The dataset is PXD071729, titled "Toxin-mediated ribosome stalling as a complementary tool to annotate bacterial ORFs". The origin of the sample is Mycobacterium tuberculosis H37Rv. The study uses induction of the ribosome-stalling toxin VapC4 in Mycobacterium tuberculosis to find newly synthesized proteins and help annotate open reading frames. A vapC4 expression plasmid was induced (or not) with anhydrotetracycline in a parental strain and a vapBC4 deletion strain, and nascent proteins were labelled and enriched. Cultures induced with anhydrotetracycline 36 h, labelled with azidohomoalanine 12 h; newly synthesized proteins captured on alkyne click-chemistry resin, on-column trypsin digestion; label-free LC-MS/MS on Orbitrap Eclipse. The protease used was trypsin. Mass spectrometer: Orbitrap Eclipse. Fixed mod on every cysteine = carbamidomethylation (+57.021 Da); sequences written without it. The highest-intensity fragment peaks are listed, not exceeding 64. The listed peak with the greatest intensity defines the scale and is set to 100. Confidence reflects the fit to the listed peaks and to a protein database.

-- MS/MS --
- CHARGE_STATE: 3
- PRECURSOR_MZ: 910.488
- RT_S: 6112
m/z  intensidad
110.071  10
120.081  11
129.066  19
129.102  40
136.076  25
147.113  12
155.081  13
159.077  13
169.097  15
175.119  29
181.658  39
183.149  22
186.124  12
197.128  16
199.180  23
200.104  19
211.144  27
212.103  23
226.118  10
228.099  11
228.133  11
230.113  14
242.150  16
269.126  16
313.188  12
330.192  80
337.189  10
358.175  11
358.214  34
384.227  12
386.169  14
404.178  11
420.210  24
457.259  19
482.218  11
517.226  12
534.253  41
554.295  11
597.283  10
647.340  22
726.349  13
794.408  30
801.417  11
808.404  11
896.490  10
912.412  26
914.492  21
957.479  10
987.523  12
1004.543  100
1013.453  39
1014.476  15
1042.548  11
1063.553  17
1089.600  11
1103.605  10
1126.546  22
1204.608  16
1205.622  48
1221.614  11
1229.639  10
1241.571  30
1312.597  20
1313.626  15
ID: SSAGTKPATLQTGAQINVPLFINTGDK [high]
PTMs: none
Calculated monoisotopic mass: 2728.4396 Da
Explained intensity: 40%
Cleavages seen: 11 of 26
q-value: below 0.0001
Protein match: Elongation factor P (efp, P9WNM3)
Protein positions: 145-171
Measured neutral mass: 2728.442 Da
Peak identities:
| m/z | ion |
|---|---|
| 120.081 | imm F |
| 129.102 | y1-18 |
| 147.113 | y1 |
| 212.103 | internal AGT-18 |
| 228.099 | b3-18 |
| 230.113 | internal AGT |
| 313.188 | internal AQI |
| 358.175 | internal QTGA |
| 358.214 | internal PLF |
| 384.227 | internal GTKP |
| 386.169 | b5-18 |
| 404.178 | b5 |
| 420.210 | y4 |
| 517.226 | y5-17 |
| 534.253 | y5 |
| 647.340 | y6 |
| 794.408 | y7 |
| 801.417 | b9 |
| 896.490 | b10-18 |
| 914.492 | b10 |
| 987.523 | y9-17 |
| 1004.543 | y9 |
| 1042.548 | b11 |
| 1089.600 | b22-18^2 |
| 1103.605 | y10 |